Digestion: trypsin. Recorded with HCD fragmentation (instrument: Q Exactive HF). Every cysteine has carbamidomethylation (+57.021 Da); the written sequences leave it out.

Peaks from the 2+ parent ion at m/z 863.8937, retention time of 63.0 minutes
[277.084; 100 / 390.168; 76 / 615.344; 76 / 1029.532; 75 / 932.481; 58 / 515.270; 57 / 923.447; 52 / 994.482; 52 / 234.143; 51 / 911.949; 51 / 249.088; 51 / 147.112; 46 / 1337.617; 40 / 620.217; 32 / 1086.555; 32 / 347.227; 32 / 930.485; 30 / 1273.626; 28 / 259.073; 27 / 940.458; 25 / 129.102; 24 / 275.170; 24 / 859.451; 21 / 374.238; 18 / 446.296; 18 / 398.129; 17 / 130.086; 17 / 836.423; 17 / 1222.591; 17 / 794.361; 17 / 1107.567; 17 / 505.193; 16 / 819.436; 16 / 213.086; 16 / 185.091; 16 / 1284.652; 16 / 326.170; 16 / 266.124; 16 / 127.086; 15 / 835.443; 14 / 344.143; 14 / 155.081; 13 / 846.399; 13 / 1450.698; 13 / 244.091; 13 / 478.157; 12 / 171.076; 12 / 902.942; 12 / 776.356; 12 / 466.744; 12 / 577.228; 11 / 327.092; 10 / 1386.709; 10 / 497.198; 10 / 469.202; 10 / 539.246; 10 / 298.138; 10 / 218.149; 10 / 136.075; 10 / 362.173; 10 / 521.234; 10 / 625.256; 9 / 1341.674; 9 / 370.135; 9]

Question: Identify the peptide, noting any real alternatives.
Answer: M[Oxidation]EIDDLASNM[Oxidation]EVISK (high, 99%)

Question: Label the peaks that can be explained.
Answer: 129.102 y1-H2O; 130.086 y1-NH3; 147.112 y1; 213.086 b2-CH4SO; 234.143 y2; 249.088 a2; 259.073 b2-H2O; 277.084 b2; 326.170 b3-CH4SO; 344.143 internal IDD; 347.227 y3; 362.173 a3; 390.168 b3; 446.296 y4; 478.157 internal SNM[Oxidation]E; 505.193 b4; 620.217 b5; 859.451 y8-CH4SO; 923.447 y8; 930.485 y9-CH4SO; 994.482 y9; 1107.567 y10; 1222.591 y11; 1273.626 y12-CH4SO; 1337.617 y12; 1386.709 y13-CH4SO; 1450.698 y13

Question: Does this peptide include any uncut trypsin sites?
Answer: No missed cleavages.

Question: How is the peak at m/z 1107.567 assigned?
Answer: What appears at m/z 1107.567 is y10, namely the last 10 residues (LASNMEVISK), charge 1+.

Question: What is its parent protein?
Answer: Myosin-1 (Myh1, Q5SX40), residues 1233 to 1247.